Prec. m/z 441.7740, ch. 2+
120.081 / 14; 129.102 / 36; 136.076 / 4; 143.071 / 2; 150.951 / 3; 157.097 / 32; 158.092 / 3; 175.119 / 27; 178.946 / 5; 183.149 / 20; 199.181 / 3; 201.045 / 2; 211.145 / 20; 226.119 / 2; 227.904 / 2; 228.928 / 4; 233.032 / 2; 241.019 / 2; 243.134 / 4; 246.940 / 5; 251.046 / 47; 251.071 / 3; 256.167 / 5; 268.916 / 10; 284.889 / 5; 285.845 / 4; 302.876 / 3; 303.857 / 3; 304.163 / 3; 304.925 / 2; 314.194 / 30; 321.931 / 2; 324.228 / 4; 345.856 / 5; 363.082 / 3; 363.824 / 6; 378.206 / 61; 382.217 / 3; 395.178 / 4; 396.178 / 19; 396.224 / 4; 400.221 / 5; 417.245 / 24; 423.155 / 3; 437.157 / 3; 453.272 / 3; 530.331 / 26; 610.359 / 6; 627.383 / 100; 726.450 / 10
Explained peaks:
| m/z | ion |
|---|---|
| 175.119 | y(1) +R |
| 304.163 | y(2) +E |
| 417.245 | y(3) +L |
| 530.331 | y(4) +L |
| 627.383 | y(5) +P |
| 314.194 | y(5)^2 |
| 726.450 | y(6) +V |
| 157.097 | b(2) +GV |
| 256.167 | b(3) +V |
| 158.092 | y(1)-NH3 |
| 400.221 | y(3)-NH3 |
| 610.359 | y(5)-NH3 |
| 129.102 | a(2) |
| 183.149 | int(PL-CO) |
| 211.145 | int(PL) |
| 243.134 | int(LE) |
| 324.228 | int(PLL) |
| 453.272 | int(PLLE) |
Proposed peptide: GVVPLLER (99%)
Molecular formula: C40H71N11O11
Calculated mass: 881.5335 Da
Mass error: -0.0 ppm
From protein: Splicing factor Prp8 (PTSG_00100, F2TVI8)
Position in protein: 633-640
Taxon: Salpingoeca rosetta
Observed mass: 881.533 Da
Stretches of unproven order: G1-V2

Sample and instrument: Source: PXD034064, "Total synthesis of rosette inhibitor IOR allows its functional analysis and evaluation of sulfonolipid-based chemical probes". Enzyme: trypsin.